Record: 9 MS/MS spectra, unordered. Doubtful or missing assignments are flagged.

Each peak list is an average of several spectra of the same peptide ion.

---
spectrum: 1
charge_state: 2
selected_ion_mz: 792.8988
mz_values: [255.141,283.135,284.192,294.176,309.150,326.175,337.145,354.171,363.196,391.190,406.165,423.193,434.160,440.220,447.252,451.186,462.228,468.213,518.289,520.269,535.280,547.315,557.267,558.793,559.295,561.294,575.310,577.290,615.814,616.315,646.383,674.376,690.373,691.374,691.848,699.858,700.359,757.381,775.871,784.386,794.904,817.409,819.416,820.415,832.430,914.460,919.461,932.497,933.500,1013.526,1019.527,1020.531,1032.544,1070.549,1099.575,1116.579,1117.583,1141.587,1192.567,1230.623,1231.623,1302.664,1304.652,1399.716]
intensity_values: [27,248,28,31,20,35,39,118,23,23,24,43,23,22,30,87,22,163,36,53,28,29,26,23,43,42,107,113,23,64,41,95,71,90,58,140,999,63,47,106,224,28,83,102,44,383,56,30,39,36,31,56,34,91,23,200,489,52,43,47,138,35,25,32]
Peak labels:
y2 +FK 294.176
y4 +PE 520.269
y5 +G 577.290
y6 +L 690.373
y7 +E 819.416
y8 +I 932.497
y9 +S 1019.527
y10 +P 1116.579
y10^2+ 558.793
y11 +N[Deamidated] 1231.623
y11^2+ 616.315
y12 +A 1302.664
y13 +P 1399.716
y13^2+ 700.359
y14^2+ +N 757.381
b3 +ANP 283.135
b4 +A 354.171
y5-H2O 559.295
y10-NH3 1099.575
y13-NH3^2+ 691.848
b4-NH3 337.145
b5-H2O 451.186
a3 255.141
a4 326.175
p-NH3^2+ 784.386
Leading candidate: ANPAN[Deamidated]PSIELGPEFK (firm)
Intensity explained: 49%

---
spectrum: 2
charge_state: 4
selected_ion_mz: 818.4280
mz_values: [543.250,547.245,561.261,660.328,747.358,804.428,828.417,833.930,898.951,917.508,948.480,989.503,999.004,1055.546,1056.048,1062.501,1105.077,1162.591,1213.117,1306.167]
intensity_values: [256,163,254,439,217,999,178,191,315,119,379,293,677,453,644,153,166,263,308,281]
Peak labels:
y6 804.428
y7 +L 917.508
y15^2+ 898.951
y16^2+ +V 948.480
y17^2+ +T 999.004
y18^2+ +L 1055.546
y19^2+ +V 1105.077
y20^2+ +D 1162.591
y21^2+ +T 1213.117
y23^2+ +SV 1306.167
b6 561.261
b7 +V 660.328
b8 +S 747.358
b11 +VTD 1062.501
b6-H2O 543.250
b9-H2O 828.417
y18^2+ isotope 1056.048
Leading candidate: AAISSMVSVTDVLTVMSHPLNAELPLYHFK (good)
Intensity explained: 90%

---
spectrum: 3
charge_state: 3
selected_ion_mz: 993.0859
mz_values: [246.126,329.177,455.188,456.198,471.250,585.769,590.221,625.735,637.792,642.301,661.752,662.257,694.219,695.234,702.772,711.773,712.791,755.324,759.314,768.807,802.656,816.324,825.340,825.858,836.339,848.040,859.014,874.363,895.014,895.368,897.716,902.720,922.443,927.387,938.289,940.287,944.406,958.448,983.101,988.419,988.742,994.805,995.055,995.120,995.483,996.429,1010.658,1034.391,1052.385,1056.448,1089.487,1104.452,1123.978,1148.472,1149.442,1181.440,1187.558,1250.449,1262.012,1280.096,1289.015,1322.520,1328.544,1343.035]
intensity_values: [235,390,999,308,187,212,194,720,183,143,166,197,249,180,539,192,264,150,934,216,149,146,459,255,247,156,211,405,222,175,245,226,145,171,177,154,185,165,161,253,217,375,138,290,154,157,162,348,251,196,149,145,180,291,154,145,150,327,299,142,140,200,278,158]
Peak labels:
y3 +C[Carbamidomethyl]IY 455.188
y6 +SNV 755.324
y12 1328.544
b6 694.219
b8 +DE 938.289
b11 +LQA 1250.449
y8-H2O 895.368
y3 isotope 456.198
b6 isotope 695.234
Leading candidate: C[Carbamidomethyl]SASQC[Carbamidomethyl]DELQAATLNPSAC[Carbamidomethyl]SASNVC[Carbamidomethyl]IY (tentative)

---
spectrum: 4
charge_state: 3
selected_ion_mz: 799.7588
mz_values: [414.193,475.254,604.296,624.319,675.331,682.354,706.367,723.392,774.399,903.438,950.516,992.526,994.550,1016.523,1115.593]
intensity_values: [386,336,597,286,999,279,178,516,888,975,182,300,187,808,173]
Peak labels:
y4 475.254
y5 +E 604.296
y6 +A 675.331
y7 +V 774.399
y8 +E 903.438
y9 +I 1016.523
y10 +V 1115.593
y19^2+ 992.526
b4 414.193
b6 +PL 624.319
b7 +V 723.392
b10 +SLA 994.550
b7-NH3 706.367
Leading candidate: DALNPLVSLANSSVIEVAEQATR (firm)
Intensity explained: 94%

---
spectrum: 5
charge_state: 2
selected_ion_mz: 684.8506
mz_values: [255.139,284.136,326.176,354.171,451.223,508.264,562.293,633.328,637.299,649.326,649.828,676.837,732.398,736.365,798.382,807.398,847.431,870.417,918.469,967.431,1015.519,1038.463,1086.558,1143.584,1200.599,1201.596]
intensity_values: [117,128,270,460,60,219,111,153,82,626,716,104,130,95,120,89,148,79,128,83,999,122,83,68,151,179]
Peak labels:
y5 562.293
y6 +A 633.328
y7 +V 732.398
y8 +N[Deamidated] 847.431
y9 +A 918.469
y10 +P 1015.519
y10^2+ 508.264
y11 +A 1086.558
y12 +G 1143.584
y13 +G 1200.599
y14^2+ +P 649.326
b5 354.171
b6 +P 451.223
b8 +AN[Deamidated] 637.299
b9 +V 736.365
b10 +A 807.398
b11 +C[Carbamidomethyl] 967.431
b12 +A 1038.463
a5 326.176
y14^2+ isotope 649.828
y13 isotope 1201.596
Leading candidate: APGGAPAN[Deamidated]VAC[Carbamidomethyl]AIAK (firm)
Intensity explained: 90%

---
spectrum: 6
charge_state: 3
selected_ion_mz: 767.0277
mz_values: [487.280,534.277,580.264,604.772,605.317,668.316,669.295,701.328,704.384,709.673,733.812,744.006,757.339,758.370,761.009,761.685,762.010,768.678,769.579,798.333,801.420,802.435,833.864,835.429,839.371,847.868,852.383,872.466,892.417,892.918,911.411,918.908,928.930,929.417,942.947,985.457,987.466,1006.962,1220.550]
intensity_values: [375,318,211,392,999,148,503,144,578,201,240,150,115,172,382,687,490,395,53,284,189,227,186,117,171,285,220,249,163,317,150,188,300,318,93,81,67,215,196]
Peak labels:
y6 534.277
y7 +A 605.317
y8 +V 704.384
y12 1220.550
y17^2+ 928.930
y18^2+ +I 985.457
b5 580.264
b10^2+ 604.772
b11^2+ +E 669.295
b12^2+ +E 733.812
b13^2+ +E 798.333
b14^2+ +V 847.868
b16^2+ +AA 918.908
p-H2O^3+ 761.009
y17^2+ isotope 929.417
Leading candidate: AEEIHQNKEEEEEVAAASSAK (firm)
Intensity explained: 50%

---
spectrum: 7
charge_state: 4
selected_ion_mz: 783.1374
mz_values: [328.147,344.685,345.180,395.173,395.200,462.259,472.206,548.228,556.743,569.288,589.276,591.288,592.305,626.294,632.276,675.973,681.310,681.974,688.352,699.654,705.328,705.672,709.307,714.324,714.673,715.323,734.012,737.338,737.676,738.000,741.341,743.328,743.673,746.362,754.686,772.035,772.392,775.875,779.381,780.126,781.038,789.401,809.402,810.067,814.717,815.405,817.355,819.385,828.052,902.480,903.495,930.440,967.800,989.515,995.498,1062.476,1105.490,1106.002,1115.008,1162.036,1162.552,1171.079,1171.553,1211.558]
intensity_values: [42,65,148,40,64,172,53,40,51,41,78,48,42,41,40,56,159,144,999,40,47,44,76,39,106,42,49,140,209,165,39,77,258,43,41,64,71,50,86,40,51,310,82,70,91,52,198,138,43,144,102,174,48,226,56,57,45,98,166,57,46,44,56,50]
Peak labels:
y4 462.259
y5 +E 591.288
y6 +P 688.352
y6^2+ 344.685
y7 +T 789.401
y7^2+ 395.200
y8 +I 902.480
y9 +S 989.515
y19^3+ 734.012
b7 817.355
b8 +L 930.440
b17^3+ 681.310
b18^3+ +V 714.324
b19^3+ +S 743.328
b20^2+ +I 1171.079
b20^3+ 781.038
b21^3+ +T 814.717
y3-H2O 345.180
y7-NH3 772.392
b13-NH3^2+ 741.341
b14-H2O^2+ 809.402
b18-NH3^2+ 1062.476
b19-H2O^2+ 1105.490
b19-NH3^2+ 1106.002
b20-H2O^2+ 1162.036
b20-NH3^2+ 1162.552
int. TPE 328.147
int. PN[Deamidated]KDL 569.288
y8 isotope 903.495
Leading candidate: ANHFFAELPN[Deamidated]KDLHQYDVSITPEVTSR (tentative) or ANHFFAELPNKDLHQ[Deamidated]YDVSITPEVTSR (speculative)

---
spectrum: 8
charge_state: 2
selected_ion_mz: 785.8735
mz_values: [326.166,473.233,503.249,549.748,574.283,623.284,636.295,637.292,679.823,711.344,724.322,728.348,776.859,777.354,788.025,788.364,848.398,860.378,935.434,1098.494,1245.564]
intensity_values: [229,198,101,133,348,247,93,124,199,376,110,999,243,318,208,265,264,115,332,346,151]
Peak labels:
y4 503.249
y5 +A 574.283
y6 +H 711.344
y7 +H 848.398
y8 +S 935.434
y9 +Y 1098.494
y9^2+ 549.748
y10 +F 1245.564
y10^2+ 623.284
y11^2+ +L 679.823
y12^2+ +P 728.348
b3 +DPL 326.166
b4 +F 473.233
b5 +Y 636.295
b7 +SH 860.378
p-H2O^2+ 776.859
p-NH3^2+ 777.354
Leading candidate: DPLFYSHHANVDR (firm)
Intensity explained: 87%

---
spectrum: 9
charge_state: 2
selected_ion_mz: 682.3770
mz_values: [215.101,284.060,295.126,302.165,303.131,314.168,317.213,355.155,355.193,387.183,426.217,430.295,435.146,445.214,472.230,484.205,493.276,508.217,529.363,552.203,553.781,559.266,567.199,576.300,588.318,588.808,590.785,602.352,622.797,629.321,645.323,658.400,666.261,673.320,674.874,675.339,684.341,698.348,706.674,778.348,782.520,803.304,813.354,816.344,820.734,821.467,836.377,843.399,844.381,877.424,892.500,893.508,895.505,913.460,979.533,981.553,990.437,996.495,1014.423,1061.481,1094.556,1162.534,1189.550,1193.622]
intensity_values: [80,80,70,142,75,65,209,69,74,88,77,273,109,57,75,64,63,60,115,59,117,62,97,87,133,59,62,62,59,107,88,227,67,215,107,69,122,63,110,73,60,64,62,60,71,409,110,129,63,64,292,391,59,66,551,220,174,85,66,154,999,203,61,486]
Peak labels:
y3 +GLK 317.213
y4 +I 430.295
y5 +V 529.363
y6 +E 658.400
y7 +Y 821.467
y8 +A 892.500
y9 +S 979.533
y10 +D 1094.556
y11 +V 1193.622
b5 472.230
y11-NH3^2+ 588.808
int. VD 215.101
int. VVD 314.168
Leading candidate: AVVDSAYEVIGLK (firm)
Intensity explained: 44%

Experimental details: Organism: Zea mays. Fragmentation type: CID.